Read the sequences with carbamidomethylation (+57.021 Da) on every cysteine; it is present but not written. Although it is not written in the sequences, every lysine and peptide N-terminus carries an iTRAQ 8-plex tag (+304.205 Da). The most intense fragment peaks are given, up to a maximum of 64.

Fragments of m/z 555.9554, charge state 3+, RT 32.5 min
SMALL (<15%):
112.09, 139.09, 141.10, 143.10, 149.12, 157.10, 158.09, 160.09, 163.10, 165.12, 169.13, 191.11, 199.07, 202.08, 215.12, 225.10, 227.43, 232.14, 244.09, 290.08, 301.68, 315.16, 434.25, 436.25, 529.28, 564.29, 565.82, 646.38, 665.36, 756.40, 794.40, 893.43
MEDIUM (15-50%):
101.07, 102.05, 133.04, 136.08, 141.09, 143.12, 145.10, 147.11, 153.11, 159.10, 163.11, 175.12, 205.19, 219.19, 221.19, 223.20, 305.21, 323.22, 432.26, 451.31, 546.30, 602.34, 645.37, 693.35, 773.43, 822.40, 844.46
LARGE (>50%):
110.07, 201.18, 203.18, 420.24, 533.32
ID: DICEAQVNSLGR (99%)
Calculated mass: 1664.8459 Da; Precursor error: -0.9 ppm; Share of listed intensity explained: 39%
Peaks accounted for: y1 = 175.12; y2 = 232.14; y4 = 432.26; y5 = 546.30; y6 = 645.37; y7 = 773.43; y8 = 844.46; b1 = 420.24; b2 = 533.32; b3 = 693.35; b4 = 822.40; b5 = 893.43; y1-NH3 = 158.09; y2-NH3 = 215.12; y5-NH3 = 529.28; y7-NH3 = 756.40; a3 = 665.36; a4 = 794.40; internal NSL = 315.16; imm(Q) = 101.07; imm(E) = 102.05; imm(R-NH3) = 112.09; imm(C(cam)) = 133.04

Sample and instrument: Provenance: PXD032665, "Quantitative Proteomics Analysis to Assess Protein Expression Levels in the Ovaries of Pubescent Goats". Taxonomy: Capra hircus. Sample details: strain: Anhui white goat; material: ovary; itraq mix: prepubertal and pubertal ovaries. Digestion of the proteins employed trypsin. The peptides were measured on Q Exactive HF.